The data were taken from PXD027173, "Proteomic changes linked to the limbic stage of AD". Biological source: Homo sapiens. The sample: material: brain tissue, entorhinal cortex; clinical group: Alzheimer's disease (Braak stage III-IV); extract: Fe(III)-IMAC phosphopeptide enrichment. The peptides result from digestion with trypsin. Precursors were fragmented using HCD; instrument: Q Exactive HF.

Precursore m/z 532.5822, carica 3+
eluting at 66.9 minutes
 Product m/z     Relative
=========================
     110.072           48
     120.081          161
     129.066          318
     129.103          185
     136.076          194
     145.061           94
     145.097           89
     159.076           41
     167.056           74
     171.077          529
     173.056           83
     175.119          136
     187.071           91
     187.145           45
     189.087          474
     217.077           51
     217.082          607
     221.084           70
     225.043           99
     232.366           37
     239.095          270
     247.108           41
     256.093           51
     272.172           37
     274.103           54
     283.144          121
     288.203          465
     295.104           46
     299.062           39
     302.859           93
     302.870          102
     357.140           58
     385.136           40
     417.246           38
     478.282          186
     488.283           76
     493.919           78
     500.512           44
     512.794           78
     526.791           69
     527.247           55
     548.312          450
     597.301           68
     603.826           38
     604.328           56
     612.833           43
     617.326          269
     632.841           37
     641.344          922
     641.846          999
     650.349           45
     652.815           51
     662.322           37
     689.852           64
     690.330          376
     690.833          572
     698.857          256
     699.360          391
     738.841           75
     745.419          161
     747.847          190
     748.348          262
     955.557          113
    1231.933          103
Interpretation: TDGEAS[Phospho]PLKEAEIR 0.99
Modifications: phosphorylation on S6
Formula: C63H107N18O28P
Error: +0.5 ppm
Backbone bonds with an ion: 11 of 13
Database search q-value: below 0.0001
Protein's organism: Homo sapiens
Neutral mass: 1594.725 Da
Residues whose order the peaks leave open: A5-S6, P7-L8
Assignments: {"175.119": "y1", "288.203": "y2", "417.246": "y3", "488.283": "y4", "617.326": "y5", "745.419": "y6", "955.557": "y8", "478.282": "y8^2", "597.301": "y10^2", "690.330": "y12^2", "747.847": "y13^2", "217.082": "b2", "274.103": "b3", "512.794": "y9-98^2", "548.312": "y10-98^2", "612.833": "y11-98^2", "652.815": "y11-18^2", "641.344": "y12-98^2", "698.857": "y13-98^2", "738.841": "y13-18^2", "256.093": "b3-18", "385.136": "b4-18", "662.322": "b13-98^2", "189.087": "a2", "145.061": "internal DG-28", "159.076": "internal GE-28", "173.056": "internal DG", "187.071": "internal GE", "641.846": "y12-98^2 iso1", "690.833": "y12^2 iso1", "699.360": "y13-98^2 iso1", "748.348": "y13^2 iso1"}